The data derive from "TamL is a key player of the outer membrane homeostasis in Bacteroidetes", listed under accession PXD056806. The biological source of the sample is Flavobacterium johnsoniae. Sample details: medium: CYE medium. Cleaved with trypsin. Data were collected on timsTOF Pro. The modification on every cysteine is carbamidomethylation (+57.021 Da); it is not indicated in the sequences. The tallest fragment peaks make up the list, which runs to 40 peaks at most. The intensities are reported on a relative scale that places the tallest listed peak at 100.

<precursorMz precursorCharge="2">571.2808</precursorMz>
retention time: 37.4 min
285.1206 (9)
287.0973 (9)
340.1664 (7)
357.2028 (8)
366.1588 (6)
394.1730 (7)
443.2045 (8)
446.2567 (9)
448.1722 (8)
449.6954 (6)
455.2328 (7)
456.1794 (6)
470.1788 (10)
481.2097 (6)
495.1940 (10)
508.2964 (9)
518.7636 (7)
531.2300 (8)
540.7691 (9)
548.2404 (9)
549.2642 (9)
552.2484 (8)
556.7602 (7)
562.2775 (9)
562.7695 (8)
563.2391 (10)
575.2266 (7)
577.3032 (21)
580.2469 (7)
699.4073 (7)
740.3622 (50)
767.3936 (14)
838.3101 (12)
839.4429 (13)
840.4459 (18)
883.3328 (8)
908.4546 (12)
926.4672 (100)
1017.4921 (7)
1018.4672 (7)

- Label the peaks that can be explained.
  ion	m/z
y4	446.2567
y5 +M	577.3032
y6 +Y	740.3622
y7 +V	839.4429
y8 +S	926.4672
y8-18	908.4546
y9-18^2	518.7636
b3-18	285.1206
b5-17	548.2404
prec-18^2	562.2775
prec-17^2	562.7695
internal SVYM	481.2097

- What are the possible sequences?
  SQSVYMAIDK (99%)

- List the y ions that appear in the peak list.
  y4, y5, y6, y7 and y8.

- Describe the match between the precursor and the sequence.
  The theoretical value, m/z 571.2815, yields a relative error of -1.3 ppm.

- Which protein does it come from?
  Uncharacterized conserved protein, DUF58 family, contains vWF domain (SAMN05444388_10635, A0A1M7C4R7), residues 237 to 246 (other genes whose proteins hold it: 1).